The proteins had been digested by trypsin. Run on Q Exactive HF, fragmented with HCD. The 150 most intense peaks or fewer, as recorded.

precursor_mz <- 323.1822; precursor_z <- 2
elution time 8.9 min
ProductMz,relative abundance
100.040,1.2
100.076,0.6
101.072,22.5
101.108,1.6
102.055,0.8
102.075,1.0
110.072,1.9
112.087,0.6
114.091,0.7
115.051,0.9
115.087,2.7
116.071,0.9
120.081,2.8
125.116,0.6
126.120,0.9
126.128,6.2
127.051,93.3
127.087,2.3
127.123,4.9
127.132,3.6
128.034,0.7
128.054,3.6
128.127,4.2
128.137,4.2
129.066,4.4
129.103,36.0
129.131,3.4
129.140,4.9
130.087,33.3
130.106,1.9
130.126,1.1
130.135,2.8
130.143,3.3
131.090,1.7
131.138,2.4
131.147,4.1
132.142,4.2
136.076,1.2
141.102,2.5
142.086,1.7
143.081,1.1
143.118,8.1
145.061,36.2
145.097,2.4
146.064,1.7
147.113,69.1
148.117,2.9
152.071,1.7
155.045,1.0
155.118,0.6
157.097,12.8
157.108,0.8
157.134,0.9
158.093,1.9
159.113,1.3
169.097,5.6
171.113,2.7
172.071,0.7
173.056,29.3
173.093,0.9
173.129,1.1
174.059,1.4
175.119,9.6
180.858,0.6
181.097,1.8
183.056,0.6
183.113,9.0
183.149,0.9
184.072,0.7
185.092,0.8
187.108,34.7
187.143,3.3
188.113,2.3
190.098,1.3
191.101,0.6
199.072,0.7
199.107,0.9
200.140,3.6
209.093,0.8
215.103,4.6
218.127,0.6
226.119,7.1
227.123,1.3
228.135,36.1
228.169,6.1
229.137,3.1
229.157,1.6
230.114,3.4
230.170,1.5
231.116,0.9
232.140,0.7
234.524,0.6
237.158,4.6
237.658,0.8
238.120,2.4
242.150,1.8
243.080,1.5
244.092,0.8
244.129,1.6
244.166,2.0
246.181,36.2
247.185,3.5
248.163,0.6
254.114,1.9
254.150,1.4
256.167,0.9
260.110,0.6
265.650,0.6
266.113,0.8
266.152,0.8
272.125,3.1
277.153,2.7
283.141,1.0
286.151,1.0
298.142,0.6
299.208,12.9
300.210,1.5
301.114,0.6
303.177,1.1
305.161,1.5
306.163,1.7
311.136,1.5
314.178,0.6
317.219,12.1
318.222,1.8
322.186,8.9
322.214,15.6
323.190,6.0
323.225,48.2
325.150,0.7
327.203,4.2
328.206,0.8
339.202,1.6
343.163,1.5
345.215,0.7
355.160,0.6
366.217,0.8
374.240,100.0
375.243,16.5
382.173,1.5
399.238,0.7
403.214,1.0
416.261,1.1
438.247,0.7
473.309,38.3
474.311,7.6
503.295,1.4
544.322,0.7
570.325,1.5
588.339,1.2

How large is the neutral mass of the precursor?
It is 644.350 Da, since (m/z − 1.00728) × 2 gives that value.

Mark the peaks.
374.240 → y4
147.113 → y1
473.309 → y5
145.061 → a2
246.181 → y2
228.135 → int. VGA
129.103 → y1-H2O
187.108 → int. DV-CO
130.087 → y1-NH3
173.056 → b2
101.072 → int. GA-CO
375.243 → y4+i
299.208 → y3-H2O
157.097 → int. VG
317.219 → y3
143.118 → int. AV-CO
474.311 → y5+i
237.158 → y5²⁺
215.103 → int. DV
129.066 → int. GA
327.203 → int. VGAV
247.185 → y2+i
272.125 → b3
229.137 → int. VGA+i
148.117 → y1+i
171.113 → int. AV
188.113 → int. DV-CO+i
254.114 → b3-H2O
318.222 → y3+i
146.064 → a2+i
229.157 → y2-NH3
244.129 → a3
101.108 → Imm-K
311.136 → b4-H2O
570.325 → y6-H2O
382.173 → b5-H2O
300.210 → y3-H2O+i
343.163 → int. DVGA
174.059 → b2+i
588.339 → y6
155.045 → b2-H2O
102.075 → int. GA-CO+i
237.658 → y5²⁺+i
328.206 → int. VGAV+i
314.178 → p-H2O²⁺

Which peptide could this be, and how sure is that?
- GDVGAVK	99%